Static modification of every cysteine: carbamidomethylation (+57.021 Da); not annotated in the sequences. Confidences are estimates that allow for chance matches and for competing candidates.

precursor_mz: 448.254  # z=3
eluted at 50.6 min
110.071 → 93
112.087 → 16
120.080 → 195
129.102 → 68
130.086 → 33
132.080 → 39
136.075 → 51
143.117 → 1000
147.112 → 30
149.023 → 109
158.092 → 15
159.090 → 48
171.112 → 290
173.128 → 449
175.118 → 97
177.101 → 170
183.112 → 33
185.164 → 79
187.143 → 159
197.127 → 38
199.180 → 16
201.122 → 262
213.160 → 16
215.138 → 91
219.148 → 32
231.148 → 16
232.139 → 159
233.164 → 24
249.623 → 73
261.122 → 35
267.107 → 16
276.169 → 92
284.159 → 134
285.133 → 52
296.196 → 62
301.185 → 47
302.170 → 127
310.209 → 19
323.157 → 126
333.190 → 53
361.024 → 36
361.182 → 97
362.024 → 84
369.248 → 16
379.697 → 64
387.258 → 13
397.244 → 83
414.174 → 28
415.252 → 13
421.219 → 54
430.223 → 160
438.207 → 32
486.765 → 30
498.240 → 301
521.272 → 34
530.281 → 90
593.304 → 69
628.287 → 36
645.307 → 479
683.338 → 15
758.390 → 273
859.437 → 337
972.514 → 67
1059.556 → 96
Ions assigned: 110.071: imm H | 112.087: imm R-NH3 | 120.080: imm F | 143.117: a2 | 158.092: y1-NH3 | 171.112: b2 | 173.128: int. IS-CO | 175.118: y1 | 183.112: int. IS-H2O | 185.164: int. VI-CO | 187.143: int. LT-CO | 197.127: int. LT-H2O | 201.122: int. IS | 213.160: int. VI | 215.138: int. LT | 232.139: y2 | 249.623: y4 2+ | 267.107: int. HE | 284.159: int. SLT-H2O | 285.133: int. FH | 302.170: int. SLT | 323.157: y5 2+ | 361.182: y3 | 379.697: y6 2+ | 414.174: int. FHE | 415.252: int. ISLT | 421.219: y7-H2O 2+ | 430.223: y7 2+ | 486.765: y8 2+ | 498.240: y4 | 521.272: y9-H2O 2+ | 530.281: y9 2+ | 628.287: y5-NH3 | 645.307: y5 | 758.390: y6 | 859.437: y7 | 972.514: y8 | 1059.556: y9
Best hit: AVISLTLFHEGR, confident
PTMs: none
Matched intensity: 81%
Backbone bonds with an ion: 10 of 11
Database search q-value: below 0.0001
Taxon: Phaeodactylum tricornutum
Measured neutral mass: 1341.740 Da
Order taken from the database: A1-V2

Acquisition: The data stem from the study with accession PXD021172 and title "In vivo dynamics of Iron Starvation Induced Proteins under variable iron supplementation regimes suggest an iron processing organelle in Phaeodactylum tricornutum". Organism: Phaeodactylum tricornutum. Sample details: material: cells. Protease used: trypsin. The mass spectrometer was Q Exactive Plus.